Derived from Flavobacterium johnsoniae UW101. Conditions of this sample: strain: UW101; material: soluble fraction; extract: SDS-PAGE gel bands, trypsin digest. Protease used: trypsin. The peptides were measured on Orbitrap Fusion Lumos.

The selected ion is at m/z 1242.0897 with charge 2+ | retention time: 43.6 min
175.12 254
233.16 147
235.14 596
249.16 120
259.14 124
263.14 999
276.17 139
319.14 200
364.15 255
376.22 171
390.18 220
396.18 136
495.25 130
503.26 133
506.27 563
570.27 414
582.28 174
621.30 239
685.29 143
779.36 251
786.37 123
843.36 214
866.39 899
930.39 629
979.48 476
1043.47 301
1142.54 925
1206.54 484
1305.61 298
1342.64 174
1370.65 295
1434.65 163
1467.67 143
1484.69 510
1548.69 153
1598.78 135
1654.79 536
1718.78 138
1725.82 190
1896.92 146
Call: VYIFGNAGLNEVYISSADFM(+15.99)TR (0.99)
Mods: oxidation on M20; Theoretical neutral mass: 2482.1839 Da; Error: -7.7 ppm; Bond coverage: 14 of 21; Observed mass: 2482.165 Da; Order taken from the database: V1-Y2, F4-A7, G8-L9, S16-A17, F19-M20
Matched peaks: 263.14: b(2), 1142.54: y(10)-CH4SO, 866.39: y(8)-CH4SO, 930.39: y(8), 235.14: a(2), 506.27: y(4)-CH4SO, 1654.79: y(15)-CH4SO, 1484.69: y(13)-CH4SO, 1206.54: y(10), 979.48: y(9)-CH4SO, 570.27: y(4), 1043.47: y(9), 1305.61: y(11), 1370.65: y(12)-CH4SO, 175.12: y(1), 779.36: y(7)-CH4SO, 621.30: y(5)-CH4SO, 390.18: int(FGNA), 843.36: y(7), 319.14: int(FGN), 1725.82: y(16)-CH4SO, 376.22: b(3), 1434.65: y(12), 1548.69: y(13), 685.29: y(5), 276.17: y(2), 1718.78: y(15), 259.14: y(2)-NH3
Apparently also in the isolation window: TDFVELGNSNPDFM(+15.99)LGFSNSFK (2+), giving 364.15: b(3), 495.25: y(4), 582.28: y(5), 786.37: y(7)